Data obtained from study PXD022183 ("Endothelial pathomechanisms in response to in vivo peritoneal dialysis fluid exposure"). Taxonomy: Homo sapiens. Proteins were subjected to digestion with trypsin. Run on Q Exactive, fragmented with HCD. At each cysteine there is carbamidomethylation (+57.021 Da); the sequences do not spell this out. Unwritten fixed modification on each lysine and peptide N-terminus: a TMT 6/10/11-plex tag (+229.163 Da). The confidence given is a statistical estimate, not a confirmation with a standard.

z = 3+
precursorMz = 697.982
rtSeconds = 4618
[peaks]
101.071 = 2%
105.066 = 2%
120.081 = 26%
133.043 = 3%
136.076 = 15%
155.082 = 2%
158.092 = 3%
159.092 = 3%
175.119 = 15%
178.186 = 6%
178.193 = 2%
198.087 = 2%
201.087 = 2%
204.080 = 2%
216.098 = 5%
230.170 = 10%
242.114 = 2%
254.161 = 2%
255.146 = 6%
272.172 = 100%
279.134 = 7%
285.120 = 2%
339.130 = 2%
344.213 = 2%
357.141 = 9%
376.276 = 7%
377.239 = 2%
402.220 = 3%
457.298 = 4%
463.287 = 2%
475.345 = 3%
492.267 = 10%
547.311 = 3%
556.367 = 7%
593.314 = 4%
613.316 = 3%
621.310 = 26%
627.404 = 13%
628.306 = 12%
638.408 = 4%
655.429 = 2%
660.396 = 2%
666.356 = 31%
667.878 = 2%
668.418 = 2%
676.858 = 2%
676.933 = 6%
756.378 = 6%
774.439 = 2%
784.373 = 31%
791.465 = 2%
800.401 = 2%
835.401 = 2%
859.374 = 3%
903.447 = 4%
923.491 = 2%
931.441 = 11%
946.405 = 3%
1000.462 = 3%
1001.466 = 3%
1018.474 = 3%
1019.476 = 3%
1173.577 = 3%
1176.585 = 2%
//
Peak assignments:
* 175.119 = y1 +R
* 272.172 = y2 +P
* 628.306 = y6
* 859.374 = y8 +CA
* 946.405 = y9 +S
* 377.239 = b1 +F
* 492.267 = b2 +D
* 621.310 = b3 +E
* 784.373 = b4 +Y
* 931.441 = b5 +F
* 1018.474 = b6 +S
* 158.092 = y1-NH3
* 254.161 = y2-H2O
* 255.146 = y2-NH3
* 1000.462 = b6-H2O
* 593.314 = a3
* 756.378 = a4
* 903.447 = a5
* 155.082 = PG internal
* 198.087 = SQ-H2O internal
* 216.098 = SQ internal
* 242.114 = PGS internal
* 357.141 = PGSD internal
* 101.071 = Imm-Q
* 120.081 = Imm-F
* 133.043 = Imm-C(cam)
* 136.076 = Imm-Y
* 230.170 = cleaved tag
* 1001.466 = b6-H2O isotope
* 1019.476 = b6 isotope
Possible identities:
  FDEYFSQSCAPGSDPR: 99%
Modified residues: only the fixed ones
Theoretical neutral mass: 2090.9207 Da
Intensity explained: 70%
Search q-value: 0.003
From protein: Lactotransferrin (LTF, P02788)
Protein's organism: Homo sapiens
Order not fixed by the main ion series: C9-A10, P11-D14